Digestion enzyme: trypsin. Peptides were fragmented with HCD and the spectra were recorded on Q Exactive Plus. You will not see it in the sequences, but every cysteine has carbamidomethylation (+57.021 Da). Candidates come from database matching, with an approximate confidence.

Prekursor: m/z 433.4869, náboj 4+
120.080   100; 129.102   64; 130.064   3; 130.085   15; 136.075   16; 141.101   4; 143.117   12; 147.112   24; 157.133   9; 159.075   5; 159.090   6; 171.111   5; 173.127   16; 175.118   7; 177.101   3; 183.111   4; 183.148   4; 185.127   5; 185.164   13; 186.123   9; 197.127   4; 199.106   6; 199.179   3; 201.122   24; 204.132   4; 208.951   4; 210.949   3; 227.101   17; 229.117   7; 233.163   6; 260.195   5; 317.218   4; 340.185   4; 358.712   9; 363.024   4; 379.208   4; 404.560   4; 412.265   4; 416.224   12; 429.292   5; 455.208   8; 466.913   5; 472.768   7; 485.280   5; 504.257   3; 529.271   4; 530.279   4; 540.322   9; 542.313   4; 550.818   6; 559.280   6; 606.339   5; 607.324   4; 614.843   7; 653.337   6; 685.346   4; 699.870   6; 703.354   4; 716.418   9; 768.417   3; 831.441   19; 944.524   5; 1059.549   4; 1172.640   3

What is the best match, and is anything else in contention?
- FGKPEIDIDGLRGWK (confidence 99%)

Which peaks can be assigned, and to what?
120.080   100 [imm. F]; 129.102   64 [y1-H2O]; 130.064   3 [?]; 130.085   15 [y1-NH3]; 136.075   16 [?]; 141.101   4 [?]; 143.117   12 [int GL-CO]; 147.112   24 [y1]; 157.133   9 [?]; 159.075   5 [?]; 159.090   6 [imm. W]; 171.111   5 [int GL]; 173.127   16 [?]; 175.118   7 [?]; 177.101   3 [a2]; 183.111   4 [?]; 183.148   4 [?]; 185.127   5 [?]; 185.164   13 [?]; 186.123   9 [int GK]; 197.127   4 [?]; 199.106   6 [int PE-CO]; 199.179   3 [?]; 201.122   24 [int ID-CO]; 204.132   4 [?]; 208.951   4 [?]; 210.949   3 [?]; 227.101   17 [int PE]; 229.117   7 [int ID]; 233.163   6 [?]; 260.195   5 [?]; 317.218   4 [?]; 340.185   4 [int PEI]; 358.712   9 [y6^2]; 363.024   4 [?]; 379.208   4 [?]; 404.560   4 [?]; 412.265   4 [?]; 416.224   12 [y7^2]; 429.292   5 [?]; 455.208   8 [int PEID]; 466.913   5 [b13^3]; 472.768   7 [y8^2]; 485.280   5 [?]; 504.257   3 [?]; 529.271   4 [?]; 530.279   4 [y9^2]; 540.322   9 [?]; 542.313   4 [?]; 550.818   6 [?]; 559.280   6 [b5]; 606.339   5 [?]; 607.324   4 [?]; 614.843   7 [?]; 653.337   6 [?]; 685.346   4 [?]; 699.870   6 [b13^2]; 703.354   4 [?]; 716.418   9 [y6]; 768.417   3 [?]; 831.441   19 [y7]; 944.524   5 [y8]; 1059.549   4 [y9]; 1172.640   3 [y10]

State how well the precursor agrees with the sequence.
That is an error of +1.9 ppm, since the calculated m/z is 433.4861.